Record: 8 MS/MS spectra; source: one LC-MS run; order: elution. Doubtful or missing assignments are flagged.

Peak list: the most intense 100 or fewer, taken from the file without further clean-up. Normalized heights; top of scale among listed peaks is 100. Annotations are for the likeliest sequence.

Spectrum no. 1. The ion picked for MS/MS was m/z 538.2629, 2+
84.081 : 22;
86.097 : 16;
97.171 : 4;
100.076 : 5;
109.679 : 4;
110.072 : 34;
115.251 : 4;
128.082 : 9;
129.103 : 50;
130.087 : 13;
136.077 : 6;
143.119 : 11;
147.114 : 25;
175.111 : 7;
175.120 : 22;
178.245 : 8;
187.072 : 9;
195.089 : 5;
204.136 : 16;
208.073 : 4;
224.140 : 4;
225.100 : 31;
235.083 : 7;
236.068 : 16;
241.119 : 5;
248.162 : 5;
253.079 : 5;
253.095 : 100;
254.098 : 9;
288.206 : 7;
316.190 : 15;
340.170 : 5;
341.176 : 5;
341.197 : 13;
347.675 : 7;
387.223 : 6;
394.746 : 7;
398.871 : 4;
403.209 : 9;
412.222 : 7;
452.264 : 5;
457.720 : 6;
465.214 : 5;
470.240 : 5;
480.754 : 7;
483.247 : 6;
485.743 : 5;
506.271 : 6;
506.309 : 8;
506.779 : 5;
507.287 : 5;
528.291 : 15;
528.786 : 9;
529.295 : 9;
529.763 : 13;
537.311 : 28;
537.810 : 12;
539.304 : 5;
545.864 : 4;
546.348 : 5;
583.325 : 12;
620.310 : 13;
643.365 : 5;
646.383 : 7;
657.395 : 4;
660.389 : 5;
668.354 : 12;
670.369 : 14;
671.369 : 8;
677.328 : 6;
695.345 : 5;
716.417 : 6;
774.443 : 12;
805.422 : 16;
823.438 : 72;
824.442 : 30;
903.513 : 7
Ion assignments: 147.11 -> y1+ +K; 204.14 -> y2+ +G; 341.20 -> y3+ +H; 470.24 -> y4+ +E; 583.33 -> y5+ +I; 823.44 -> y7+ +PE(me); 412.22 -> y7++; 480.75 -> y8++ +H; 253.10 -> b2+ +DH; 465.21 -> b8++; 129.10 -> y1-H2O+; 130.09 -> y1-NH3+; 805.42 -> y7-H2O+; 235.08 -> b2-H2O+; 225.10 -> a2+; 195.09 -> internal HG; 241.12 -> internal PE(me); 483.25 -> internal PE(me)IE; 620.31 -> internal PE(me)IEH; 677.33 -> internal PE(me)IEHG; 84.08 -> imm(K-NH3); 86.10 -> imm(L/I); 110.07 -> imm(H); 254.10 -> b2+ isotope; 824.44 -> y7+ isotope
Possible sequences:
* DHPE(me)IEHGK (probable)
Modifications: methylation on E4
Elemental formula: C46H70N14O16
Error: +1.7 ppm
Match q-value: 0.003
Protein match: Peptidase T (pepT, A0A2A6EH26)
Taxon: Prevotella intermedia
Observed mass: 1074.511 Da

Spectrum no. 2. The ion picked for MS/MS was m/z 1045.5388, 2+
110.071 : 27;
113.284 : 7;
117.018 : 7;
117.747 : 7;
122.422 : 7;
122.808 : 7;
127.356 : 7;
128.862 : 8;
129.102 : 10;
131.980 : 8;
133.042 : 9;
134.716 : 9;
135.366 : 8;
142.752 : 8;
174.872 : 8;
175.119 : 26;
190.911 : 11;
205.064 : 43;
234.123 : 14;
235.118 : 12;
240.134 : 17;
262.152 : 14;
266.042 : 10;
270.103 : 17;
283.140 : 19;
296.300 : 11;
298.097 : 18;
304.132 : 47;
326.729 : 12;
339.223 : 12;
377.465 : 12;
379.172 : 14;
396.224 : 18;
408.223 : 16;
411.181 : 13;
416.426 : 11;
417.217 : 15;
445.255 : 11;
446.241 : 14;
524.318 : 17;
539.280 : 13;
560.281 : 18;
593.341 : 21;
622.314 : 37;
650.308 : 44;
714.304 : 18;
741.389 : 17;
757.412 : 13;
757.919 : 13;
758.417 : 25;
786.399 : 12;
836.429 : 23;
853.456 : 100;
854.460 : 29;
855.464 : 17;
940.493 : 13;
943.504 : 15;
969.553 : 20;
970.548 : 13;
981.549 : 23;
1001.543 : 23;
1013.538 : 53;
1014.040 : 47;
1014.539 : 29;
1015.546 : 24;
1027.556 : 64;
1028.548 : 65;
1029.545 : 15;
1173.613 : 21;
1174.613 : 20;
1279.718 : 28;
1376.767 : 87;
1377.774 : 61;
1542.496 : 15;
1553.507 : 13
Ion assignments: 408.22 -> y3+ +NFK; 593.34 -> y4+ +K(cam); 853.46 -> y6+ +PY; 981.55 -> y7+ +K; 1279.72 -> y10+ +GQI; 1376.77 -> y11+ +P; 757.41 -> y12++ +H; 943.50 -> y15++ +VLC(cam); 205.06 -> b2+ +GM(ox); 304.13 -> b3+ +V; 417.22 -> b4+ +L; 714.30 -> b6+ +C(cam)H; 129.10 -> y1-H2O+; 836.43 -> y6-NH3+; 240.13 -> b3-CH4SO+; 650.31 -> b6-CH4SO+; 1173.61 -> b11-CH4SO+; 1013.54 -> precursor-CH4SO++; 283.14 -> internal PGQ; 396.22 -> internal PGQI; 411.18 -> internal LC(cam)H; 446.24 -> internal PYK(cam); 524.32 -> internal PGQIK; 560.28 -> internal PYK(cam)N; 110.07 -> imm(H); 133.04 -> imm(C(cam)); 757.92 -> y12++ isotope; 854.46 -> y6+ isotope; 855.46 -> y6+ 2nd isotope; 1014.04 -> precursor-CH4SO++ isotope; 1014.54 -> precursor-CH4SO++ 2nd isotope; 1174.61 -> b11-CH4SO+ isotope; 1377.77 -> y11+ isotope
Possible sequences:
* GM(ox)VLC(cam)HPGQIKPYK(cam)NFK (probable)
Modifications: oxidation on M2, carbamidomethylation on C5 and carbamidomethylation on K14
Elemental formula: C94H148N26O24S2
Error: +1.4 ppm
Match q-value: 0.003
Protein match: Elongation factor Tu (tuf, A0A2G9IHV0)
Taxon: Prevotella intermedia
Observed mass: 2089.063 Da

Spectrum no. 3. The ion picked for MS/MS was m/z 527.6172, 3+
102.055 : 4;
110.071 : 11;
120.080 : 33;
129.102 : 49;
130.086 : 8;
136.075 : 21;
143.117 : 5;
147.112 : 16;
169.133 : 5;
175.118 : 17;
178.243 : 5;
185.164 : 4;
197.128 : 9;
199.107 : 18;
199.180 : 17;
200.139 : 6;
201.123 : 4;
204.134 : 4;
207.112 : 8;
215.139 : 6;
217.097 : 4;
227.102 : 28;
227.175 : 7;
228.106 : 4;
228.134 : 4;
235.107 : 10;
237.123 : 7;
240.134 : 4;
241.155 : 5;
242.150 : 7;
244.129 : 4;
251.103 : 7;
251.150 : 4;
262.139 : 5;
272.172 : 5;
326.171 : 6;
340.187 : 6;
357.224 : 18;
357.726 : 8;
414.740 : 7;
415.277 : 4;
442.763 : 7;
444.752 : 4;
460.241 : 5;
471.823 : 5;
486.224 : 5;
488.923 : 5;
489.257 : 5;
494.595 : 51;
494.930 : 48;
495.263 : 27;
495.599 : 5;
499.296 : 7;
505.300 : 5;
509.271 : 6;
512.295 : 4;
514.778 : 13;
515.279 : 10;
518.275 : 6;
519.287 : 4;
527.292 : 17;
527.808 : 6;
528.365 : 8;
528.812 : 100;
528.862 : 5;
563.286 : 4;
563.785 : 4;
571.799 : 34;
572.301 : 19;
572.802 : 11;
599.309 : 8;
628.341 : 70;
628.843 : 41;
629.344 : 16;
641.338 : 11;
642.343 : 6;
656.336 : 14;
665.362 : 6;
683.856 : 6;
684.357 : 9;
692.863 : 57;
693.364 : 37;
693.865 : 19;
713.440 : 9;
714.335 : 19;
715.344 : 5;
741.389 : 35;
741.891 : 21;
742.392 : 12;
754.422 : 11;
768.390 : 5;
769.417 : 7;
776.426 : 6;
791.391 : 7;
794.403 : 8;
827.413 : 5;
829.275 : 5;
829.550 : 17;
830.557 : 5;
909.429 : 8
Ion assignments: 175.12 -> y1+ +R; 272.17 -> y2+ +P; 713.44 -> y6+; 357.22 -> y6++; 414.74 -> y7++ +D; 514.78 -> y9++ +AE; 571.80 -> y10++ +N; 628.34 -> y11++ +I; 692.86 -> y12++ +E; 741.39 -> y13++ +P; 494.60 -> y13+++; 197.13 -> b2+ +VP; 326.17 -> b3+ +E; 512.30 -> y4-NH3+; 563.29 -> y10-NH3++; 683.86 -> y12-H2O++; 169.13 -> a2+; 340.19 -> internal PEI; 102.06 -> imm(E); 357.73 -> y6++ isotope; 494.93 -> y13+++ isotope; 495.26 -> y13+++ 2nd isotope; 495.60 -> y13+++ 3rd isotope; 515.28 -> y9++ isotope; 563.79 -> y10-NH3++ isotope; 572.30 -> y10++ isotope; 572.80 -> y10++ 2nd isotope; 628.84 -> y11++ isotope; 629.34 -> y11++ 2nd isotope; 684.36 -> y12-H2O++ isotope; 693.36 -> y12++ isotope; 693.87 -> y12++ 2nd isotope; 741.89 -> y13++ isotope; 742.39 -> y13++ 2nd isotope
Possible sequences:
* VPEINAEDALTRPR (confident)
Modifications: none
Elemental formula: C67H113N21O23
Error: -1.3 ppm
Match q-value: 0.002
Protein match: Aspartate-semialdehyde dehydrogenase (asd, A0A0T7AN42)
Taxon: Prevotella intermedia
Observed mass: 1579.830 Da

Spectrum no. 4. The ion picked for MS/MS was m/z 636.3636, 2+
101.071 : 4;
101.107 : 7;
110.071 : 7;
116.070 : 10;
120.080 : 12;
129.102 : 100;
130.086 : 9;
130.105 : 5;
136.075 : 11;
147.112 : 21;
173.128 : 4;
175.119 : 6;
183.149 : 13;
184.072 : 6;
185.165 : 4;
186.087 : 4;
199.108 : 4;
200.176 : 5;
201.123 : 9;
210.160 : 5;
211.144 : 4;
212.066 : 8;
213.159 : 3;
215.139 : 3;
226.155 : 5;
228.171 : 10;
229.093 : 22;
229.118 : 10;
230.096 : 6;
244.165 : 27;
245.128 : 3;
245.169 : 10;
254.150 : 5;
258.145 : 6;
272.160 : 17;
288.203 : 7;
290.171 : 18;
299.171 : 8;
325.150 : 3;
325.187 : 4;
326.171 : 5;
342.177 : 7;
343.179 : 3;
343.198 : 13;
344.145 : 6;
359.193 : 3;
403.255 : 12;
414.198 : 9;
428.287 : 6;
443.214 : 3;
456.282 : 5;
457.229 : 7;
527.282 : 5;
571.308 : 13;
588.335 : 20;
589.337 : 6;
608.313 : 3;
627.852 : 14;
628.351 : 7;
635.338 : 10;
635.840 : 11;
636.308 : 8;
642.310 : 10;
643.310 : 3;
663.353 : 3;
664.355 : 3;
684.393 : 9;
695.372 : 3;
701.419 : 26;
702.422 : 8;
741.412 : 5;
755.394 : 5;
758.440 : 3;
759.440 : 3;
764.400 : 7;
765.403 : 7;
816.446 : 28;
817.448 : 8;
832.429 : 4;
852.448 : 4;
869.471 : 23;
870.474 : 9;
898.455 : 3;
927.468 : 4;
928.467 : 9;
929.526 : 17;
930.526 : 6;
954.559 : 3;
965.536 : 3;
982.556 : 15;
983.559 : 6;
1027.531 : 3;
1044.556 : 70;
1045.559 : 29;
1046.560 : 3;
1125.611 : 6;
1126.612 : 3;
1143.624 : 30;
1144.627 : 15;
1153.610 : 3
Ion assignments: 147.11 -> y1+ +K; 290.17 -> y2+ +E(me); 403.26 -> y3+ +I; 588.34 -> y5+ +GQ; 701.42 -> y6+ +L; 816.45 -> y7+ +D; 929.53 -> y8+ +I; 1044.56 -> y9+ +D; 1143.62 -> y10+ +V; 228.17 -> b2+ +KV; 343.20 -> b3+ +D; 456.28 -> b4+ +I; 571.31 -> b5+ +D; 684.39 -> b6+ +L; 741.41 -> b7+ +G; 869.47 -> b8+ +Q; 982.56 -> b9+ +I; 1125.61 -> b10+ +E(me); 129.10 -> y1-H2O+; 130.09 -> y1-NH3+; 272.16 -> y2-H2O+; 1027.53 -> y9-NH3+; 210.16 -> b2-H2O+; 211.14 -> b2-NH3+; 325.19 -> b3-H2O+; 326.17 -> b3-NH3+; 852.45 -> b8-NH3+; 965.54 -> b9-NH3+; 101.11 -> a1+; 200.18 -> a2+; 428.29 -> a4+; 954.56 -> a9+; 627.85 -> precursor-NH3++; 186.09 -> internal GQ; 201.12 -> internal DI-CO; 229.12 -> internal DI; 299.17 -> internal LGQ; 344.15 -> internal DID; 414.20 -> internal DLGQ; 443.21 -> internal VDID; 457.23 -> internal DIDL; 101.07 -> imm(Q); 130.11 -> y1-H2O+ isotope; 589.34 -> y5+ isotope; 628.35 -> precursor-NH3++ isotope; 702.42 -> y6+ isotope; 817.45 -> y7+ isotope; 870.47 -> b8+ isotope; 930.53 -> y8+ isotope; 983.56 -> b9+ isotope; 1045.56 -> y9+ isotope; 1046.56 -> y9+ 2nd isotope; 1126.61 -> b10+ isotope; 1144.63 -> y10+ isotope
Possible sequences:
* KVDIDLGQIE(me)K (probable)
Modifications: methylation on E10
Elemental formula: C56H98N14O19
Error: -0.5 ppm
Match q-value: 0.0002
Protein match: Glutamine--fructose-6-phosphate aminotransferase [isomerizing] (glmS, A0A1P8JKJ2)
Taxon: Prevotella intermedia
Observed mass: 1270.713 Da

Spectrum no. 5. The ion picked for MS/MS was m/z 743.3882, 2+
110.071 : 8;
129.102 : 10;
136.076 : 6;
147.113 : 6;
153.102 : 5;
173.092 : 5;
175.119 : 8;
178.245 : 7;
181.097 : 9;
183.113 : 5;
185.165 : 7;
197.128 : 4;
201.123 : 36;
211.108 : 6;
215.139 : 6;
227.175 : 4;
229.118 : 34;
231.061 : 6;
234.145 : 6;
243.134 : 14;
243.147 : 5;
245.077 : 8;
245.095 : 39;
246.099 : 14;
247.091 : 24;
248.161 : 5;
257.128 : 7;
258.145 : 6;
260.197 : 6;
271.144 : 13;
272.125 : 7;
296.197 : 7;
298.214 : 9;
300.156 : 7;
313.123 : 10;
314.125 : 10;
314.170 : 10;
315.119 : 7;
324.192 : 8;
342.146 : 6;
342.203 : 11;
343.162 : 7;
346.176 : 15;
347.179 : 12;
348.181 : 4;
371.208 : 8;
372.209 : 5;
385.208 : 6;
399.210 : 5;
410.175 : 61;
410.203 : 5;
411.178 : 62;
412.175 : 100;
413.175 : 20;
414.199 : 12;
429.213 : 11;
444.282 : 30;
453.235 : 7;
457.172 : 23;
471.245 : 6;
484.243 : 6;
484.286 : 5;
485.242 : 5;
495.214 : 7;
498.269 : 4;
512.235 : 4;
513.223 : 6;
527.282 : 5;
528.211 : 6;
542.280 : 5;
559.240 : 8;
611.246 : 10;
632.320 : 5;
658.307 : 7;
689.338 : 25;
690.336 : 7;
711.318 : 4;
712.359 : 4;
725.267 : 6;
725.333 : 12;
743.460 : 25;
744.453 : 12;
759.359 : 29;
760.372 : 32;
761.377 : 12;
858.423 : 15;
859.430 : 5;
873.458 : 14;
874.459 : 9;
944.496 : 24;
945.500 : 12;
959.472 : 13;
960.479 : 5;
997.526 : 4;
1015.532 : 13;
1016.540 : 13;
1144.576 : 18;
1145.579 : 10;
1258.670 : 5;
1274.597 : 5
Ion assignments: 147.11 -> y1+ +K; 234.15 -> y2+ +S; 371.21 -> y3+ +H; 632.32 -> y5+ +FN; 689.34 -> y6+ +G; 760.37 -> y7+ +A; 873.46 -> y8+ +L; 944.50 -> y9+ +A; 1015.53 -> y10+ +A; 1144.58 -> y11+ +E; 229.12 -> b2+ +EV; 342.20 -> b3+ +I; 471.25 -> b4+ +E; 542.28 -> b5+ +A; 129.10 -> y1-H2O+; 997.53 -> y10-H2O+; 211.11 -> b2-H2O+; 324.19 -> b3-H2O+; 453.24 -> b4-H2O+; 201.12 -> a2+; 272.13 -> internal EAA; 314.17 -> internal IEA; 385.21 -> internal IEAA; 110.07 -> imm(H); 690.34 -> y6+ isotope; 761.38 -> y7+ isotope; 874.46 -> y8+ isotope; 945.50 -> y9+ isotope; 1016.54 -> y10+ isotope; 1145.58 -> y11+ isotope
Possible sequences:
* EVIEAALAGFNHSK (confident)
Modifications: none
Elemental formula: C66H104N18O21
Error: -0.3 ppm
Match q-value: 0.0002
Protein match: Small ribosomal subunit protein uS4 (rpsD, A0A0H5BM77)
Taxon: Prevotella intermedia
Observed mass: 1484.762 Da

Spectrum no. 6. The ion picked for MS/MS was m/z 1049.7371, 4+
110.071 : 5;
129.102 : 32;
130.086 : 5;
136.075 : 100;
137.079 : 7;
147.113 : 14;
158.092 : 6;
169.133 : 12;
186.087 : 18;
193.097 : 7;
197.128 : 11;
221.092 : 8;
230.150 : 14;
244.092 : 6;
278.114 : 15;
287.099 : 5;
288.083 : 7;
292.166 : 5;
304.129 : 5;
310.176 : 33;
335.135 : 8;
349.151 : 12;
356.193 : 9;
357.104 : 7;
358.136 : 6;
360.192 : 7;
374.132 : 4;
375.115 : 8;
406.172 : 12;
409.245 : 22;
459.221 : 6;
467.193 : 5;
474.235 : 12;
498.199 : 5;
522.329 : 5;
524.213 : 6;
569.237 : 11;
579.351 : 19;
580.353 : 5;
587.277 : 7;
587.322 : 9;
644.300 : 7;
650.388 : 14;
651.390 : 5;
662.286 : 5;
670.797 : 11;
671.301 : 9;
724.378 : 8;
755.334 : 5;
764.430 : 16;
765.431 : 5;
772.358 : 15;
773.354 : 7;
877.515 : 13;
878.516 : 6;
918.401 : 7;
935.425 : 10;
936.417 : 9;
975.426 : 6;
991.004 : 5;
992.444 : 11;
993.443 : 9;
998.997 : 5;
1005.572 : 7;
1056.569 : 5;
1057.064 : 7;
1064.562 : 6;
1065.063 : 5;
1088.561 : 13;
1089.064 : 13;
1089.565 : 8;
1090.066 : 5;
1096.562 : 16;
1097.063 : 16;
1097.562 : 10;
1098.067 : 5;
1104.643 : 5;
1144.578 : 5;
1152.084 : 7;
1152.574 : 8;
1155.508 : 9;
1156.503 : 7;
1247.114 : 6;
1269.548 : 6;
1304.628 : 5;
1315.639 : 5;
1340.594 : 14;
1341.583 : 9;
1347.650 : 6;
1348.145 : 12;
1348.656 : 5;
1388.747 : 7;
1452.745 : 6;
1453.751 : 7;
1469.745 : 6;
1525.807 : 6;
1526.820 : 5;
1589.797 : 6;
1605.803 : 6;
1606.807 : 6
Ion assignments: 147.11 -> y1+ +K; 310.18 -> y2+ +Y; 409.25 -> y3+ +V; 522.33 -> y4+ +I; 579.35 -> y5+ +G; 650.39 -> y6+ +A; 764.43 -> y7+ +N; 877.52 -> y8+ +L; 1005.57 -> y9+ +Q; 1104.64 -> y10+ +V; 1452.75 -> y13+ +NSM(ox); 1605.80 -> y14+ +H(ox); 1096.56 -> y19++; 230.15 -> b2+ +TK; 459.22 -> b4+ +ND; 587.28 -> b6+ +GA; 644.30 -> b7+ +G; 772.36 -> b8+ +Q; 935.43 -> b9+ +Y; 992.44 -> b10+ +G; 1155.51 -> b11+ +Y; 1269.55 -> b12+ +N; 1340.59 -> b13+ +A; 670.80 -> b13++; 129.10 -> y1-H2O+; 130.09 -> y1-NH3+; 292.17 -> y2-H2O+; 1388.75 -> y13-CH4SO+; 1064.56 -> y19-CH4SO++; 1152.08 -> y20-NH3++; 755.33 -> b8-NH3+; 918.40 -> b9-NH3+; 975.43 -> b10-NH3+; 662.29 -> b13-NH3++; 158.09 -> internal GQ-CO; 169.13 -> internal PV-CO; 186.09 -> internal GQ; 193.10 -> internal YG-CO; 197.13 -> internal PV; 221.09 -> internal YG; 244.09 -> internal DQ; 278.11 -> internal YN; 287.10 -> internal NDG; 335.14 -> internal GYN; 349.15 -> internal GQY; 356.19 -> internal QLN; 358.14 -> internal NDGA; 360.19 -> internal PVY; 374.13 -> internal SNGD; 406.17 -> internal GQYG; 474.24 -> internal PVYN; 498.20 -> internal YGYN; 587.32 -> internal PVYNI; 110.07 -> imm(H); 136.08 -> imm(Y); 137.08 -> imm(Y) isotope; 580.35 -> y5+ isotope; 651.39 -> y6+ isotope; 671.30 -> b13++ isotope; 765.43 -> y7+ isotope; 773.35 -> b8+ isotope; 878.52 -> y8+ isotope; 993.44 -> b10+ isotope; 1065.06 -> y19-CH4SO++ isotope; 1097.06 -> y19++ isotope; 1097.56 -> y19++ 2nd isotope; 1098.07 -> y19++ 3rd isotope; 1156.50 -> b11+ isotope; 1453.75 -> y13+ isotope; 1606.81 -> y14+ isotope
Possible sequences:
* TKNDGAGQYGYNAYSNGDQPVYNIH(ox)NSM(ox)VQLNAGIVYK (likely)
Observed mass: 4194.919 Da

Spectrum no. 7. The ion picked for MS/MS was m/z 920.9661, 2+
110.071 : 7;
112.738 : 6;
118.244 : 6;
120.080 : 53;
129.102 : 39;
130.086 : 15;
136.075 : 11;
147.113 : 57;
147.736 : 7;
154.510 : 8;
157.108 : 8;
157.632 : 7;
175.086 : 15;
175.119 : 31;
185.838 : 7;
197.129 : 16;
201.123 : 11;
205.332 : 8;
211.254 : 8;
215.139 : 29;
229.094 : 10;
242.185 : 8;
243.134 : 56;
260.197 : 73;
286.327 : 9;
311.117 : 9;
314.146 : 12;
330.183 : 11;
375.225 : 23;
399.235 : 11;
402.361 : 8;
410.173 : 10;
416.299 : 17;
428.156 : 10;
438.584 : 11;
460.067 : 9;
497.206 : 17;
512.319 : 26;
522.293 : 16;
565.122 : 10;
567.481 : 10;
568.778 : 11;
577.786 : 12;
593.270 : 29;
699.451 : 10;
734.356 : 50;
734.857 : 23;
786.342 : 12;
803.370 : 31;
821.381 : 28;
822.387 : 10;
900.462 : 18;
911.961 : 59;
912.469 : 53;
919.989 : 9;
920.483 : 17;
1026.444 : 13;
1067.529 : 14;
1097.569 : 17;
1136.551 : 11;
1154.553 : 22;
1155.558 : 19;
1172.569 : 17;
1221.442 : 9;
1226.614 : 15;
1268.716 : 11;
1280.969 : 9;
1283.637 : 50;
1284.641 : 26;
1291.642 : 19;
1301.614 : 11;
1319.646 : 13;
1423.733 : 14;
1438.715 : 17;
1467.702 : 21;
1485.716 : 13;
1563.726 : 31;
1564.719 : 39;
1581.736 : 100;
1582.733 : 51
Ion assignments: 147.11 -> y1+ +K; 260.20 -> y2+ +I; 375.23 -> y3+ +D; 522.29 -> y4+ +F; 399.24 -> b3+ +RIE; 512.32 -> b4+ +L; 900.46 -> b7+ +W(ox)GE; 1172.57 -> b10+ +GQS; 1319.65 -> b11+ +F; 1581.74 -> b13+ +FD; 129.10 -> y1-H2O+; 130.09 -> y1-NH3+; 242.19 -> y2-H2O+; 1067.53 -> b9-H2O+; 1154.55 -> b10-H2O+; 577.79 -> b10-H2O++; 1563.73 -> b13-H2O+; 1564.72 -> b13-NH3+; 1291.64 -> a11+; 911.96 -> precursor-H2O++; 215.14 -> internal IE-CO; 243.13 -> internal IE; 410.17 -> internal FFD; 497.21 -> internal SFFD; 120.08 -> imm(F); 912.47 -> precursor-H2O++ isotope; 1155.56 -> b10-H2O+ isotope; 1582.73 -> b13+ isotope
Possible sequences:
* RIELW(ox)GEGQSFFDIK (likely)
Observed mass: 1839.918 Da

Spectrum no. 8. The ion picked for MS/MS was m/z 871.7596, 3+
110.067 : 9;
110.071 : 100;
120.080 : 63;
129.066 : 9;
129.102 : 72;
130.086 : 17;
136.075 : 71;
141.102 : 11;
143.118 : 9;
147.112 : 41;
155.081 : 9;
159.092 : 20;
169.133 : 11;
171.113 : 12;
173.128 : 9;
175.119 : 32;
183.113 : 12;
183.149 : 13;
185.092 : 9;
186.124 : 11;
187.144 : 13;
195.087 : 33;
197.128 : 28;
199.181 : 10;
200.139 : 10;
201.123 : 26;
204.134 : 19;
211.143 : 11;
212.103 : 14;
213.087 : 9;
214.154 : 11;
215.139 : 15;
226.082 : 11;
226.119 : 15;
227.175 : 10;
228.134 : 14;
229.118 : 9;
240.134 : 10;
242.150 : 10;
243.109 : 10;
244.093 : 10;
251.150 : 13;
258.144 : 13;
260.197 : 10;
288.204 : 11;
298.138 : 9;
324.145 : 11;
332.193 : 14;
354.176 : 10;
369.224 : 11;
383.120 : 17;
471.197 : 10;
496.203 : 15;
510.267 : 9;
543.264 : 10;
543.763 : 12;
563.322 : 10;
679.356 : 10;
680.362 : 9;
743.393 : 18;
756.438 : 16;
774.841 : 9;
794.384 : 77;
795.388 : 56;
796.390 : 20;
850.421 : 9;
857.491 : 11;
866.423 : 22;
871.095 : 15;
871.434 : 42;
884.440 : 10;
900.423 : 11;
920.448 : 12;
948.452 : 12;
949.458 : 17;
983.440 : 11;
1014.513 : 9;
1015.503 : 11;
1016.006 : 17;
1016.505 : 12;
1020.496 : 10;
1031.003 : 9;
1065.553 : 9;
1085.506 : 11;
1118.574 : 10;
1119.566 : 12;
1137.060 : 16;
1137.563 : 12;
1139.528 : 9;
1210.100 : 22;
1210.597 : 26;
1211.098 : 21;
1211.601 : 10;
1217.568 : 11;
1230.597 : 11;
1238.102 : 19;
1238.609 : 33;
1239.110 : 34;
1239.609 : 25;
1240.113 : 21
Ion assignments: 147.11 -> y1+ +K; 204.13 -> y2+ +G; 332.19 -> y3+ +Q; 679.36 -> b5+; 794.38 -> b6+ +D; 948.45 -> b8+ +PG; 1085.51 -> b9+ +H; 543.26 -> b9++; 129.10 -> y1-H2O+; 130.09 -> y1-NH3+; 186.12 -> y2-H2O+; 1014.51 -> y19-NH3++; 110.07 -> imm(H); 120.08 -> imm(F); 136.08 -> imm(Y); 543.76 -> b9++ isotope; 680.36 -> b5+ isotope; 795.39 -> b6+ isotope; 796.39 -> b6+ 2nd isotope; 949.46 -> b8+ isotope
Possible sequences:
* DRFFLDPGHM(ox)SPMLYSALALQGK at M+3 (unlikely)
* DRFFLDPGHMSPM(ox)LYSALALQGK at M+3 (unlikely)
The fragments leave the site open.
Observed mass: 2612.257 Da (M+3 peak)

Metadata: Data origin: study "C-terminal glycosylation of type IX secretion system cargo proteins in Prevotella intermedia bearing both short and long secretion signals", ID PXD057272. Derived from Prevotella intermedia ATCC 25611 = DSM 20706. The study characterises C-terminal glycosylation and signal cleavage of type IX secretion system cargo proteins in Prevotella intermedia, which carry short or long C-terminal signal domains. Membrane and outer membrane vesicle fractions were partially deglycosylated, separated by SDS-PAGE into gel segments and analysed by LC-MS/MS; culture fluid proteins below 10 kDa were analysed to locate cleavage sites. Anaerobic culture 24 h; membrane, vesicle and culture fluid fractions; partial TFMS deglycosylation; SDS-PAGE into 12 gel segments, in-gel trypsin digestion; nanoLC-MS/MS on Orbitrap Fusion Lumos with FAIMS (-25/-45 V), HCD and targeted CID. Experimental condition: strain: ATCC 25611; medium: brain-heart infusion and tryptic soy broth with hemin, vitamin K and cysteine; time: 24 h growth. Protease used: trypsin. Measurements were performed with Orbitrap Fusion Lumos as the instrument.